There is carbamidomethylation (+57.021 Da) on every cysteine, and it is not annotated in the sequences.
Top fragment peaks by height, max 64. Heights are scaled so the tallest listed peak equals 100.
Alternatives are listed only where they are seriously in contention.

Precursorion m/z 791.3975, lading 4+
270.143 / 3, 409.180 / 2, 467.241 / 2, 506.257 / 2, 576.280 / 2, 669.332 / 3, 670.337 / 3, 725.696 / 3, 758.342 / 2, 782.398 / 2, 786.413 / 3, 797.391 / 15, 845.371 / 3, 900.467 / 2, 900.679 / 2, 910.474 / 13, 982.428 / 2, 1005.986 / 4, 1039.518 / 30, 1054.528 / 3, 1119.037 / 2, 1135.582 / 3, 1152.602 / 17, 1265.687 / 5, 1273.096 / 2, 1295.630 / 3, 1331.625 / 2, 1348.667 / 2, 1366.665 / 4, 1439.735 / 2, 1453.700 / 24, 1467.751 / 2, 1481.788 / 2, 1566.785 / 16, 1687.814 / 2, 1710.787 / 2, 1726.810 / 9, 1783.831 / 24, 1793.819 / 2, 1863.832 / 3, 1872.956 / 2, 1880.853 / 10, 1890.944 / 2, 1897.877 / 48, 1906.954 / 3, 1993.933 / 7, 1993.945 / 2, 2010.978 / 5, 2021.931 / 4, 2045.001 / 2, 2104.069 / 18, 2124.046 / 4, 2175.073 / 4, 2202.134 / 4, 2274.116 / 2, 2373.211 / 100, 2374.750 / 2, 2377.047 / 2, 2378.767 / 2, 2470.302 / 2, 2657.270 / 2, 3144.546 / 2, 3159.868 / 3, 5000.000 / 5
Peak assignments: 409.180: b4, 506.257: y4, 576.280: y15 3+, 669.332: b6, 758.342: y6, 797.391: b7, 845.371: y7, 910.474: b8, 982.428: y8, 1005.986: y18 2+, 1039.518: b9, 1135.582: b10-NH3, 1152.602: b10, 1265.687: b11, 1295.630: y11, 1348.667: y12-H2O, 1366.665: y12, 1453.700: y13, 1566.785: y14, 1726.810: y15, 1783.831: y16, 1880.853: y17-NH3, 1897.877: y17, 1993.945: y18-NH3, 2010.978: y18, 2124.046: y19
Interpretation: N[Deamidated]GVHFLQLELINGCLSASLLHSHDTETR (probable, 85%); something else (outside chance, 15%)
PTMs: deamidation on N1
Precursor mass error: +1.4 ppm
Intensity explained: 55%
Cleavages seen: 17 of 27
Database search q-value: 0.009
Source protein: Guanine nucleotide-exchange factor SEC12 (Preb, Q9WUQ2)
Observed mass: 3161.561 Da

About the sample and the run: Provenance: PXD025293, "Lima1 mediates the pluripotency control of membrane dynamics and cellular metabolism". Species: Mus musculus. Recorded for this sample: treatment: proximity-dependent biotinylation of Lima1 interactors; extract: anti-biotin antibody enrichment of biotinylated peptides. The protease used was trypsin. The instrument was timsTOF Pro. Note that fragments of known charge are reported as if singly charged.